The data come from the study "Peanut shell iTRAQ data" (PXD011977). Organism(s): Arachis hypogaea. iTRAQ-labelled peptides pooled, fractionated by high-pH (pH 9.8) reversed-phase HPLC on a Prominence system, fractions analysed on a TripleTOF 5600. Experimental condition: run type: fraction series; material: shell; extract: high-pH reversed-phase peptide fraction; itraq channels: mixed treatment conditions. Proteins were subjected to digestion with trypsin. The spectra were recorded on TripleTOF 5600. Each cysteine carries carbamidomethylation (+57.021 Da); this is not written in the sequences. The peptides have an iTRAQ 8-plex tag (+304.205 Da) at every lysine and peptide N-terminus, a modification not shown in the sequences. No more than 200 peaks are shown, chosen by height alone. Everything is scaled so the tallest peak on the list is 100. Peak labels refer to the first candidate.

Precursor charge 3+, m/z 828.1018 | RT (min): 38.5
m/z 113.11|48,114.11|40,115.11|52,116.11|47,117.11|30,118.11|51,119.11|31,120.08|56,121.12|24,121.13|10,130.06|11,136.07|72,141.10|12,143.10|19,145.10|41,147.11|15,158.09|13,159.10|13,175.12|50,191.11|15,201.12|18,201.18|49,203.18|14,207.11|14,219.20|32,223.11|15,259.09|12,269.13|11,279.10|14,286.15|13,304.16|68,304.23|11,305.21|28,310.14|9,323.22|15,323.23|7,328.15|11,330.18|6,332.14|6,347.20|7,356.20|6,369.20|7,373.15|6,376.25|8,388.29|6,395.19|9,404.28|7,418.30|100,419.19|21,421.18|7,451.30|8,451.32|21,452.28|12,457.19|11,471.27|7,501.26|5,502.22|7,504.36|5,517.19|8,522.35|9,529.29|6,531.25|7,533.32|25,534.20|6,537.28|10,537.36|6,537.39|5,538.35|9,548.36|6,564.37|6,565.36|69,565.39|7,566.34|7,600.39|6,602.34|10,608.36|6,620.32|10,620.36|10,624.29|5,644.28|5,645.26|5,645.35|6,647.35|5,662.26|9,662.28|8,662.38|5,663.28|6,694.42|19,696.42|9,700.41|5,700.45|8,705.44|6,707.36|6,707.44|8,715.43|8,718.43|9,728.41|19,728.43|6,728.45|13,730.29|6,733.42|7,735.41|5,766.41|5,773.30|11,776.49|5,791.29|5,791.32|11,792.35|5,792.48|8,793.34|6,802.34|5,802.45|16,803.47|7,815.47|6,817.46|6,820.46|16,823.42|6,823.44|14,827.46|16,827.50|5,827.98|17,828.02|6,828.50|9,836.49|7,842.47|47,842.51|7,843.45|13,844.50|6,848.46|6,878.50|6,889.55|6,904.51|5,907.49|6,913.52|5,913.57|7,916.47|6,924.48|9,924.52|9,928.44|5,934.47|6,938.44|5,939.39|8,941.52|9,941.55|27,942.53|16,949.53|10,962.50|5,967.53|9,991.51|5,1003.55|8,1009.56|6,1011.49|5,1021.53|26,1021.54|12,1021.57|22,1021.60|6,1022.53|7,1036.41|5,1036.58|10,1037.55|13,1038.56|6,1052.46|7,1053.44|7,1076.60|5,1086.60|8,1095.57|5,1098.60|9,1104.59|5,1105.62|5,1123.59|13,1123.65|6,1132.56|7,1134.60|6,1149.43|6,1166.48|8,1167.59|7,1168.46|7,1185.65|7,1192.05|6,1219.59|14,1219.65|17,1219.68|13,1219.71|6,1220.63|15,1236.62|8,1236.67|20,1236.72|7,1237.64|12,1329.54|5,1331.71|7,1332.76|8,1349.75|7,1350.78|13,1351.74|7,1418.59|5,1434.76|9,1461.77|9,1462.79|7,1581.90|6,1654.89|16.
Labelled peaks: [(451.32, "y1 +K"), (694.42, "y3 +EN"), (823.44, "y4 +E"), (924.48, "y5 +T"), (1021.54, "y6 +P"), (418.30, "b1 +L"), (565.36, "b2 +F"), (728.43, "b3 +Y"), (842.47, "b4 +N"), (941.55, "b5 +V"), (1104.59, "b6 +Y"), (1219.65, "b7 +D"), (1461.77, "b9 +LE"), (1003.55, "y6-H2O"), (1132.56, "y7-H2O"), (924.52, "b5-NH3"), (1086.60, "b6-H2O"), (537.36, "a2"), (310.14, "int. EPT-H2O"), (328.15, "int. EPT"), (457.19, "int. EPTE"), (136.07, "Y immonium"), (305.21, "tag ion"), (113.11, "reporter"), (114.11, "reporter"), (115.11, "reporter"), (116.11, "reporter"), (117.11, "reporter"), (118.11, "reporter"), (119.11, "reporter"), (121.12, "reporter"), (1022.53, "y6+i")]
ID: LFYNVYDLEPTEENK
Probability: 99%
Calculated mass: 2481.2889 Da
Intensity explained: 33%
Bonds covered: 12 of 14
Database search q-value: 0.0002
Species: Arachis hypogaea
Neutral mass: 2481.284 Da
Residues whose order the peaks leave open: L8-E9, E13-N14